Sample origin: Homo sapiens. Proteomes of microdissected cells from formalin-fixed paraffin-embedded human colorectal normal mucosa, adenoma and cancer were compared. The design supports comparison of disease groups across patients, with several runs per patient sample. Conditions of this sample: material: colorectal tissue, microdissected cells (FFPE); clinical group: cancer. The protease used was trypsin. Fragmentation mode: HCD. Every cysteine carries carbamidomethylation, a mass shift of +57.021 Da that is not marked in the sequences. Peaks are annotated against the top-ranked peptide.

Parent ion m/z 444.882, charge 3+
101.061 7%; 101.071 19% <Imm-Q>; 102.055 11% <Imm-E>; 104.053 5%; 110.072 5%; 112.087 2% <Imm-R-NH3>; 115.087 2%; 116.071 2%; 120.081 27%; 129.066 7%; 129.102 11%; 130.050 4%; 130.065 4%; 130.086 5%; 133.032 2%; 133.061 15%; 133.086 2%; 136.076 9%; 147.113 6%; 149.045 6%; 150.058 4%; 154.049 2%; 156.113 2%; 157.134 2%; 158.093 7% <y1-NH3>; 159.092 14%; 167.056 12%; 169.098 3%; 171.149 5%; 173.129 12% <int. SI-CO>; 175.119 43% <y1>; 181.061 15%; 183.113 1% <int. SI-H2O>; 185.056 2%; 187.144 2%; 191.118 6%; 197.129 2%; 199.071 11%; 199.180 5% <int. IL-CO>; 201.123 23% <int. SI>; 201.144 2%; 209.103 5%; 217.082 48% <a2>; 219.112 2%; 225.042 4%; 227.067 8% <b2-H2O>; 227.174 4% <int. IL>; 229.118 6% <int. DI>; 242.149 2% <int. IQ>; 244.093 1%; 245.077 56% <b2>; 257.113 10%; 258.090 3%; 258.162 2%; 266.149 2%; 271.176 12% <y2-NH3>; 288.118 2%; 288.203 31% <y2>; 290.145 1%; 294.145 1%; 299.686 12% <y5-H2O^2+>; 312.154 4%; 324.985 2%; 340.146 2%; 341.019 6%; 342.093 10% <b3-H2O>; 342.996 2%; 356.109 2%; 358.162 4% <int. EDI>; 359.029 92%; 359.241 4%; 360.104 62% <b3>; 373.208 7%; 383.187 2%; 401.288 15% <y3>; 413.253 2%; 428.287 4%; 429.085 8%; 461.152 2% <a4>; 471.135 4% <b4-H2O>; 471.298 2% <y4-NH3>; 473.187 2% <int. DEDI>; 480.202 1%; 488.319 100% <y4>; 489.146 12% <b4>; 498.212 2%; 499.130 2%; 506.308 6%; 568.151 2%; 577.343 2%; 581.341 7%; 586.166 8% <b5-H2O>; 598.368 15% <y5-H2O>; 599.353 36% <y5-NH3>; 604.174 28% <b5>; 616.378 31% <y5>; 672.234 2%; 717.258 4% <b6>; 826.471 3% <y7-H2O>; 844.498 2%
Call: DEDEDIQSILR
Estimated confidence: 0.99
Intensity explained: 62%
Bonds covered: 9 of 10
Organism: Homo sapiens
Measured neutral mass: 1331.624 Da
Residues the ladder does not order: D1-E2